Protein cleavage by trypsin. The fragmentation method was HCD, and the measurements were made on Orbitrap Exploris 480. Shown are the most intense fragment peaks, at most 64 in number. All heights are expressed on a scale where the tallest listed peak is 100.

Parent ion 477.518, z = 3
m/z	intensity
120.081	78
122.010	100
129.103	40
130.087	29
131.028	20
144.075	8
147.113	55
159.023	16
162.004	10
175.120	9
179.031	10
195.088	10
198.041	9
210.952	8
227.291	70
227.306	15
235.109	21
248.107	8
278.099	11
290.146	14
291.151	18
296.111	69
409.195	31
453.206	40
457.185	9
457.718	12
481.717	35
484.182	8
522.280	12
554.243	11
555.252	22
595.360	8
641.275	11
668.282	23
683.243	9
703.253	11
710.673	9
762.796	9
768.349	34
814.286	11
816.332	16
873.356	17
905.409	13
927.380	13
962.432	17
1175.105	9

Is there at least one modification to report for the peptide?
Yes. To report: methylthio (MMTS) blocking on C1 and methylthio (MMTS) blocking on C11.

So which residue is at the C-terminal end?
Lysine, written K.

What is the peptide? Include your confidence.
C(+45.99)GDFGHDMILC(+45.99)K
Probability: 99%
Runners-up: -

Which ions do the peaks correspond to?
a1 = 122.01, imm(F) = 120.08, y2 = 296.11, y1 = 147.11, y1-H2O = 129.10, y7²⁺ = 453.21, y8²⁺ = 481.72, y6 = 768.35, y3 = 409.20, y1-NH3 = 130.09, y9²⁺ = 555.25, y8 = 962.43, y7 = 905.41, y4 = 522.28, y11²⁺ = 641.28, y2-H2O = 278.10, a2 = 179.03, GH internal = 195.09, DFGH internal = 457.19

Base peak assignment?
The peak at m/z 122.010 comes from a1, that is, the first residue (C), charge 1+, minus CO.

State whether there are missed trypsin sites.
It has none.